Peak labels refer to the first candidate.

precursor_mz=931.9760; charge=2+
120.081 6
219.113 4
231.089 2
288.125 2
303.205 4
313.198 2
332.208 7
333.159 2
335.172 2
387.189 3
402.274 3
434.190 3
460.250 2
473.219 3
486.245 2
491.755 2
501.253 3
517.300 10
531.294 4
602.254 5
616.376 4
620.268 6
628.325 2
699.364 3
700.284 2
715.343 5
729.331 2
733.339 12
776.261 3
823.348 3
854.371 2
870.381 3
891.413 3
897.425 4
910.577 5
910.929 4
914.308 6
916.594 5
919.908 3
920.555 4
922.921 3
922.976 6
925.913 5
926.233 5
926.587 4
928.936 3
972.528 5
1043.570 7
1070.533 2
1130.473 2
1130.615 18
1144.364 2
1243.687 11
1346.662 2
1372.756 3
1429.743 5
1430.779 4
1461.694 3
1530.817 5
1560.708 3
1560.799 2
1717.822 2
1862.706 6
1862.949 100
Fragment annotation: y3 at 303.205, y4 at 402.274, y5 at 517.300, y6 at 616.376, y9 at 972.528, y10 at 1043.570, y11 at 1130.615, y12 at 1243.687, y13 at 1372.756, y14 at 1429.743, y15 at 1530.817, b4 at 333.159, b7 at 620.268, b8 at 733.339, b10 at 891.413, b14 at 1346.662, b15 at 1461.694, b6-H2O at 473.219, b7-H2O at 602.254, b8-H2O at 715.343, parent-H2O^2+ at 922.976, parent at 1862.949, internal GEIS at 387.189, F immonium at 120.081
Best match: GGAFTGEISADQLVDVGVK
Certainty: near certain
PTMs: none
Molecular formula: C81H131N21O29
Calculated mass: 1861.9422 Da
Error: -2.5 ppm
Bond coverage: 11 of 18
Order not shown by the fragments: G1-F4, D11-L13, G17-K19

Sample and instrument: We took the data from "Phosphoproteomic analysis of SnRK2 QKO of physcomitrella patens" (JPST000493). Recorded for this sample: organism: Physcomitrella patens. Proteins were digested with trypsin. Instrument of acquisition: TripleTOF 5600.